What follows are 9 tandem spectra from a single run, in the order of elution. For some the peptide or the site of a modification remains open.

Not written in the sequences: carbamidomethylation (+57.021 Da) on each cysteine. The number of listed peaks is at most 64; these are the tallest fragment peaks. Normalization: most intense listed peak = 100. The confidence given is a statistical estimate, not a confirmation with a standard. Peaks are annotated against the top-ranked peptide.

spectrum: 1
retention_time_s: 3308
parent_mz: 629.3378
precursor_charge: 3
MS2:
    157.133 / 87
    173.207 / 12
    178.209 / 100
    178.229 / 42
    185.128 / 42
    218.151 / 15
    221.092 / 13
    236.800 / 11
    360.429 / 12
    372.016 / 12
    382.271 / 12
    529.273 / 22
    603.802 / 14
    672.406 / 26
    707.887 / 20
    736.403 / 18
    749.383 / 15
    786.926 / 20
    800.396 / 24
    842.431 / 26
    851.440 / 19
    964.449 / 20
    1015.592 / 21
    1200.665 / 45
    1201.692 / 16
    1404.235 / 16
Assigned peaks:
* 218.151 = y2
* 672.406 = y7
* 1015.592 = y9
* 1200.665 = y11
* 707.887 = y13++
* 786.926 = y15++
* 851.440 = y16++
* 185.128 = b2
* 842.431 = y16-H2O++
* 157.133 = a2
* 529.273 = int GQTK[GG]
Candidate: ALEGTDVGQTK[GG]AAQALAK (90%)
Modifications: a diglycine remnant of ubiquitin on K11
Protein: Protein unc-45 homolog A (UNC45A, Q9H3U1)
Stretches of unproven order: A1-L2, G4-T5, D6-V7, G8-Q9, T10-K11, A12-L16, A17-K18

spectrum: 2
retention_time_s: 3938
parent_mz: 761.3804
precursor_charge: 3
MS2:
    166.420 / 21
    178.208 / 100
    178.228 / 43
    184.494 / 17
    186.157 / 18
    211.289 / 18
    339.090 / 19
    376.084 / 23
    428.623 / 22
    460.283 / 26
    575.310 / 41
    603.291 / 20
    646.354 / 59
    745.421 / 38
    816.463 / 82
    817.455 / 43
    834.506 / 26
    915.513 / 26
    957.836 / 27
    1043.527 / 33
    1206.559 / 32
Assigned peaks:
* 460.283 = y3
* 575.310 = y4
* 646.354 = y5
* 745.421 = y6
* 816.463 = y7
* 915.513 = y8
* 603.291 = b10++
Candidate: AYCHILLGNYCVAVADAK[GG]K as its M+2 isotope (60%) or AYCHILLGNYCVAVADAKK[GG] as its M+2 isotope (25%)
Protein: Protein SGT1 homolog (SUGT1, Q9Y2Z0)

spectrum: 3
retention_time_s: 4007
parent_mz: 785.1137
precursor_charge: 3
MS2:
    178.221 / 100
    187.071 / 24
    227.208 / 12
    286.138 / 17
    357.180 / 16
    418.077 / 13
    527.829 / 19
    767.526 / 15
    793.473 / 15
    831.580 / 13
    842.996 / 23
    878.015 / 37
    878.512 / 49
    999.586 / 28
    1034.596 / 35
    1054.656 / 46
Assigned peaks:
* 1054.656 = y9
* 527.829 = y9++
* 878.015 = y15++
* 1034.596 = y17++
* 187.071 = b2
* 286.138 = b3
* 357.180 = b4
* 878.512 = y15++ isotope
Candidate: DAVAK[GG]AVLECKPLGIK[GG]TALK (35%)

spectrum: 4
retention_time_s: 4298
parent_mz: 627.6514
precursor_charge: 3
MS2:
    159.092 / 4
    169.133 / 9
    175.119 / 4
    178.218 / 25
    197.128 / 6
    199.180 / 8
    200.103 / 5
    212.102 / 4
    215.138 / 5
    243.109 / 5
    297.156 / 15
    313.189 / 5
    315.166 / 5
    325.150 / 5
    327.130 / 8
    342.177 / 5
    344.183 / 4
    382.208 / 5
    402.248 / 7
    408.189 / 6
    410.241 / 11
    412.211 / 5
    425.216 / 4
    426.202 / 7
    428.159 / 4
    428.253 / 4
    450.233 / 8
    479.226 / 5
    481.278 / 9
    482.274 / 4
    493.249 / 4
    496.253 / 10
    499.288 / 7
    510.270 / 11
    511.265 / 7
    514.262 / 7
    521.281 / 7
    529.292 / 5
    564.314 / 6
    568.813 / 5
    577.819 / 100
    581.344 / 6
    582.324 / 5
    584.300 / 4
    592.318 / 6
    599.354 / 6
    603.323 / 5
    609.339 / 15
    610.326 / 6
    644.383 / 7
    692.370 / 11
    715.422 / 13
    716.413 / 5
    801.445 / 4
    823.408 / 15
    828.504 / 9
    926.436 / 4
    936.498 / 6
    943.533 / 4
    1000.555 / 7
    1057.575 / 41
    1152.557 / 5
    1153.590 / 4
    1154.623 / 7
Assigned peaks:
* 175.119 = y1
* 450.233 = y4
* 692.370 = y5
* 823.408 = y6
* 412.211 = y6++
* 936.498 = y7
* 1152.557 = y9
* 428.159 = b4-NH3
* 926.436 = b9-H2O
Candidate: QGVCIGLSEIMK[GG]STSR as its M+1 isotope (90%)
Modifications: a diglycine remnant of ubiquitin on K12
Protein: Stalled ribosome sensor GCN1 (GCN1, Q92616)
Stretches of unproven order: Q1-L7, S8-E9, S13-S15

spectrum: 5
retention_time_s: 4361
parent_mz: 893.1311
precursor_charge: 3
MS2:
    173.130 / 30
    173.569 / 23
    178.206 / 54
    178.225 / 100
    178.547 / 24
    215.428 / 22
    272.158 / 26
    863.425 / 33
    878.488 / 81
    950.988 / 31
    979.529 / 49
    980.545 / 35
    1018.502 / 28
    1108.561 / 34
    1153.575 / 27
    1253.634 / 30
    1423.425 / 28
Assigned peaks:
* 878.488 = y7
* 979.529 = y8
* 1108.561 = y9
* 1153.575 = y18++
* 1253.634 = y20++
* 272.158 = b3
Candidate: AVTVYDKPASFFK[GG]ETPLDLQHR as its M+1 isotope (70%) or AVTVYDK[GG]PASFFKETPLDLQHR as its M+1 isotope (20%)
Protein: Chitobiosyldiphosphodolichol beta-mannosyltransferase (ALG1, Q9BT22)

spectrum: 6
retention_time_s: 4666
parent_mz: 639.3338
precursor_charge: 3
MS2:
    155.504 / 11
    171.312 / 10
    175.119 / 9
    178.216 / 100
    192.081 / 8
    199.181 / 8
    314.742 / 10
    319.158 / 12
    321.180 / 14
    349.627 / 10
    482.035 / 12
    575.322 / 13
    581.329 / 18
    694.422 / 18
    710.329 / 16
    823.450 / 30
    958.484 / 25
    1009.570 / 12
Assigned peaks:
* 321.180 = y3
* 581.329 = y5
* 694.422 = y6
* 823.450 = y7
* 1009.570 = y9
Candidate: SGGFIK[GG]DSSVELFLSSK as its M+1 isotope (90%)
Modifications: a diglycine remnant of ubiquitin on K6
Protein: RNA-binding protein 12B (RBM12B, Q8IXT5)
Stretches of unproven order: S1-S8, S9-V10, F13-L14, S15-K17

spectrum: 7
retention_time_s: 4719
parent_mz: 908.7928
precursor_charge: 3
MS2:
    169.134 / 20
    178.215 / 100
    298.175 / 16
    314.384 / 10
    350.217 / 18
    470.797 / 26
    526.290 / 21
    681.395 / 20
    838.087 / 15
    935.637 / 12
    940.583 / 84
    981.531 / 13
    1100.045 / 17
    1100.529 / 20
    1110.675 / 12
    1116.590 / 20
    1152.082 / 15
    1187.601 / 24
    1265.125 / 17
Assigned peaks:
* 940.583 = y7
* 470.797 = y7++
* 1110.675 = y9
* 1100.045 = y18++
* 298.175 = b3
* 526.290 = b5
* 169.134 = a2
* 681.395 = int PEK[GG]LV
Candidate: PVTVEPM[Oxidation]DQLDDEEGLPEK[GG]LVIK (50%) or PVTVEPM[Oxidation]DQLDDEEGLPEKLVIK[GG] (5%)

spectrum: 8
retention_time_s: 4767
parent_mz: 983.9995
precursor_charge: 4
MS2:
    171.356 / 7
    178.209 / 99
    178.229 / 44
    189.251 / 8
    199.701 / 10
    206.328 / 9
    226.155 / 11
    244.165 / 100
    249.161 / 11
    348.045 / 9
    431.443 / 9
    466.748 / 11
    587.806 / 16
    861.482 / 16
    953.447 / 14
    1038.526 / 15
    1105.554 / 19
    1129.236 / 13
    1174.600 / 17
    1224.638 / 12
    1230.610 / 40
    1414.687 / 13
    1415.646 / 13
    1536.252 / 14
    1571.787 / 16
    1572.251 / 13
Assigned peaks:
* 244.165 = y2
* 1174.600 = y10
* 587.806 = y10++
* 1536.252 = y28++
* 861.482 = b7
* 226.155 = y2-H2O
* 249.161 = a2
Candidate: LYSALAK[GG]TLNSSAASQHPEYLVSPDPEHLEPIDPK as its M+1 isotope (60%)

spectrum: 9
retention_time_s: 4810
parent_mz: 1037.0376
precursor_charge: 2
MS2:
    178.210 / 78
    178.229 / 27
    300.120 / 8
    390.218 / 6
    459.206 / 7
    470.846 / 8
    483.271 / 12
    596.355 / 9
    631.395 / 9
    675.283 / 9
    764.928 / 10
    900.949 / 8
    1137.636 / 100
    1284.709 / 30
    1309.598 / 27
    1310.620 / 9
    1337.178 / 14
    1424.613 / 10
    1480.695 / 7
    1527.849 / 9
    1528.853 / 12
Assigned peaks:
* 483.271 = y4
* 596.355 = y5
* 1137.636 = y9
* 1284.709 = y10
* 675.283 = b6
* 900.949 = b15++
* 300.120 = b3-H2O
* 459.206 = int DTLE
Candidate: TDTLEDLFPTTK[GG]IPNPR as its M+1 isotope (90%)
Modifications: a diglycine remnant of ubiquitin on K12
Protein: X-ray repair cross-complementing protein 5 (XRCC5, P13010)
Stretches of unproven order: T1-D6, P9-K12, P14-N15, P16-R17

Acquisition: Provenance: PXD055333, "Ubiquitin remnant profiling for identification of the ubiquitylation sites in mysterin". Organism: Homo sapiens. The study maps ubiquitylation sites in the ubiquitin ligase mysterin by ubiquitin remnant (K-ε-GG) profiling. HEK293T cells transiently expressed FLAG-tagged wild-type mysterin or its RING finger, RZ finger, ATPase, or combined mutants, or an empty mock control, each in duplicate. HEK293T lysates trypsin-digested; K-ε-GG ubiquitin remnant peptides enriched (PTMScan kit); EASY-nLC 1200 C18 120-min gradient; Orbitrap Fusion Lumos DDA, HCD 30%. Sample details: strain: HEK293T; material: cells; genotype: mysterin RING finger mutant (H4014N) overexpression; extract: K-ε-GG ubiquitin remnant peptide enrichment. The digest was prepared with trypsin. Instrument: Orbitrap Fusion Lumos; fragmentation: HCD.